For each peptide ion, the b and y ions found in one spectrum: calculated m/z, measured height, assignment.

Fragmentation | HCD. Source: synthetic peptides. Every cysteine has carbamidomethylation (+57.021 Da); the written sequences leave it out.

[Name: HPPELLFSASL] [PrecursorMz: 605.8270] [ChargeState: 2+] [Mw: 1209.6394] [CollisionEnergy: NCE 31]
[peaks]
m/z 110.0706 I 6 imm H
m/z 132.1019 I 26 y1
m/z 219.1339 I 100 y2
m/z 235.1190 I 11 b2
m/z 290.1711 I 7 y3
m/z 344.1949 I 9 b6 2+
m/z 377.2031 I 4 y4
m/z 417.7291 I 9 b7 2+
m/z 461.2451 I 14 b8 2+
m/z 524.2715 I 2 y5
m/z 540.2797 I 8 b10 2+
m/z 574.2984 I 25 b5
m/z 687.3824 I 67 b6
m/z 834.4509 I 47 b7
m/z 921.4828 I 27 b8
m/z 992.5200 I 53 b9
m/z 1079.5520 I 14 b10
$$$$

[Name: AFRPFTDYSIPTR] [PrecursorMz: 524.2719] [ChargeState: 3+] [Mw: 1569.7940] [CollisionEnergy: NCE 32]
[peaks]
m/z 175.1190 I 13 y1
m/z 187.1133 I 13 y3 2+
m/z 219.1128 I 1 b2
m/z 243.6554 I 1 y4 2+
m/z 276.1666 I 4 y2
m/z 360.6950 I 1 b6 2+
m/z 373.2194 I 100 y3
m/z 375.2139 I 9 b3
m/z 418.2085 I 2 b7 2+
m/z 476.7404 I 1 y8 2+
m/z 486.3035 I 17 y4
m/z 499.7402 I 2 b8 2+
m/z 543.2562 I 3 b9 2+
m/z 573.3355 I 42 y5
m/z 619.3351 I 7 b5
m/z 676.8515 I 4 y11 2+
m/z 720.3828 I 5 b6
m/z 736.3988 I 11 y6
m/z 750.3857 I 2 y12 2+
m/z 835.4097 I 49 b7
m/z 851.4258 I 5 y7
m/z 998.4730 I 7 b8
m/z 1085.5051 I 16 b9
m/z 1198.5891 I 1 b10
$$$$

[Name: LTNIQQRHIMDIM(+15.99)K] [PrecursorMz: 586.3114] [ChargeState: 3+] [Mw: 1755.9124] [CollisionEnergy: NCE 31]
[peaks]
m/z 147.1128 I 29 y1
m/z 215.1390 I 49 b2
m/z 294.1482 I 25 y2
m/z 329.1819 I 15 b3
m/z 407.2323 I 23 y3
m/z 427.7458 I 3 b7 2+
m/z 442.2660 I 3 b4
m/z 452.2250 I 3 y7 2+
m/z 496.2752 I 20 b8 2+
m/z 522.2592 I 9 y4
m/z 530.2755 I 8 y8 2+
m/z 552.8173 I 13 b9 2+
m/z 594.3048 I 14 y9 2+
m/z 618.3375 I 10 b10 2+
m/z 653.2997 I 24 y5
m/z 658.3341 I 30 y10 2+
m/z 675.8510 I 70 b11 2+
m/z 698.3832 I 3 b6
m/z 714.8762 I 27 y11 2+
m/z 732.3930 I 20 b12 2+
m/z 766.3838 I 9 y6
m/z 771.8976 I 77 y12 2+
m/z 805.9107 I 13 b13 2+
m/z 822.4214 I 100 y13 2+
m/z 854.4843 I 3 b7
m/z 903.4427 I 4 y7
m/z 991.5432 I 11 b8
m/z 1187.6024 I 4 y9
m/z 1350.6947 I 3 b11
$$$$

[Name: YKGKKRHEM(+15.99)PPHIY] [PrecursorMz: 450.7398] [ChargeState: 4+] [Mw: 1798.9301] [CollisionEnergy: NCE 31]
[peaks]
m/z 182.0812 I 75 y1
m/z 292.1656 I 17 b2
m/z 295.1652 I 51 y2
m/z 313.6685 I 8 y5 2+
m/z 343.1980 I 6 b8 3+
m/z 392.2098 I 32 b9 3+
m/z 424.5608 I 32 b10 3+
m/z 432.2242 I 8 y3
m/z 449.7721 I 15 b7 2+
m/z 456.9117 I 15 b11 3+
m/z 477.2820 I 6 b4
m/z 502.5980 I 100 b12 3+
m/z 503.5979 I 68 y12 3+
m/z 514.2934 I 9 b8 2+
m/z 529.2769 I 11 y4
m/z 540.2927 I 8 b13 3+
m/z 546.2962 I 62 y13 3+
m/z 587.8111 I 26 b9 2+
m/z 626.3297 I 43 y5
m/z 636.3375 I 15 b10 2+
m/z 662.3350 I 6 y10 2+
m/z 684.8639 I 17 b11 2+
m/z 753.3934 I 36 b12 2+
m/z 754.8932 I 9 y12 2+
$$$$

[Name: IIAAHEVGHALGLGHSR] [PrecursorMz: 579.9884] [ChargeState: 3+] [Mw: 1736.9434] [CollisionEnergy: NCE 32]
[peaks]
m/z 175.1190 I 13 y1
m/z 227.1754 I 29 b2
m/z 298.2125 I 12 b3
m/z 313.6721 I 2 y6 2+
m/z 405.7327 I 8 y8 2+
m/z 456.2314 I 18 y4
m/z 464.7536 I 21 b9 2+
m/z 474.2621 I 3 y9 2+
m/z 500.2722 I 29 b10 2+
m/z 502.7729 I 2 y10 2+
m/z 506.3085 I 2 b5
m/z 552.3071 I 8 y11 2+
m/z 556.8142 I 3 b11 2+
m/z 569.3154 I 8 y5
m/z 585.3250 I 3 b12 2+
m/z 616.8284 I 4 y12 2+
m/z 626.3369 I 45 y6
m/z 685.3578 I 36 y13 2+
m/z 720.8763 I 20 y14 2+
m/z 734.4196 I 3 b7
m/z 739.4210 I 34 y7
m/z 756.3950 I 100 y15 2+
m/z 791.4410 I 4 b8
m/z 810.4581 I 23 y8
m/z 812.9370 I 22 y16 2+
m/z 947.5170 I 3 y9
m/z 1004.5385 I 14 y10
m/z 1103.6068 I 9 y11
m/z 1232.6494 I 3 y12
$$$$

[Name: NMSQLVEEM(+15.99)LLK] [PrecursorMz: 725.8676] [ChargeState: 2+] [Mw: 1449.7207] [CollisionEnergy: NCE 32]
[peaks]
m/z 147.1128 I 28 y1
m/z 246.0907 I 100 b2
m/z 260.1969 I 24 y2
m/z 333.1227 I 24 b3
m/z 373.2809 I 17 y3
m/z 461.1813 I 14 b4
m/z 520.3163 I 14 y4
m/z 574.2654 I 22 b5
m/z 649.3589 I 26 y5
m/z 778.4015 I 71 y6
m/z 877.4699 I 98 y7
m/z 990.5540 I 64 y8
m/z 1118.6125 I 17 y9
m/z 1205.6447 I 76 y10
$$$$